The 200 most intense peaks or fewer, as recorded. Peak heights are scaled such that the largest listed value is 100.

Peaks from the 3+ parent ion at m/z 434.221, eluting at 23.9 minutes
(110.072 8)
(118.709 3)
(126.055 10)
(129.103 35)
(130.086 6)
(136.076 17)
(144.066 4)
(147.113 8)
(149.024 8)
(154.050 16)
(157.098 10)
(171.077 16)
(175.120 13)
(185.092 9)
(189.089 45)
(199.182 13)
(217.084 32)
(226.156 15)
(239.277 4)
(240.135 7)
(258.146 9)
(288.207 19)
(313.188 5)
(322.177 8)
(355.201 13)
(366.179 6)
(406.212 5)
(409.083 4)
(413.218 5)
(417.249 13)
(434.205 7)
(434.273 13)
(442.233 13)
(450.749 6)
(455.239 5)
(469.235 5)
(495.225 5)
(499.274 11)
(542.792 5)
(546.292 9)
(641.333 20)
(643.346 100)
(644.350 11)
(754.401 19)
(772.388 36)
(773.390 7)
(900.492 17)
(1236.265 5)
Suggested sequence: SESPKEPEQ[Deamidated]LR
Certainty: 0.99
Residues the ladder does not order: S1-E2
Peaks accounted for:
ion	m/z
SP-CO internal	157.098
y1	175.120
SP internal	185.092
a2	189.089
b2	217.084
PK internal	226.156
KE-H2O internal	240.135
KE internal	258.146
y2	288.207
SPK internal	313.188
y5 2+	322.177
PKE internal	355.201
y3	417.249
y7-NH3 2+	442.233
y7 2+	450.749
PEQ[Deamidated]L internal	469.235
y8 2+	499.274
y9 2+	542.792
y4	546.292
y5	643.346
y5 13C	644.350
y6	772.388
y6 13C	773.390
y7	900.492

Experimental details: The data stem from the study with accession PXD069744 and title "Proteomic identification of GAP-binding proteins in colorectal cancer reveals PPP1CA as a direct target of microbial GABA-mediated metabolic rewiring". Organism: Homo sapiens. Sample conditions: strain: RKO; material: cell lysate; health: colorectal cancer; treatment: vehicle (DMSO). Cleaved with trypsin. Spectra from Orbitrap Fusion Lumos, fragmentation method HCD.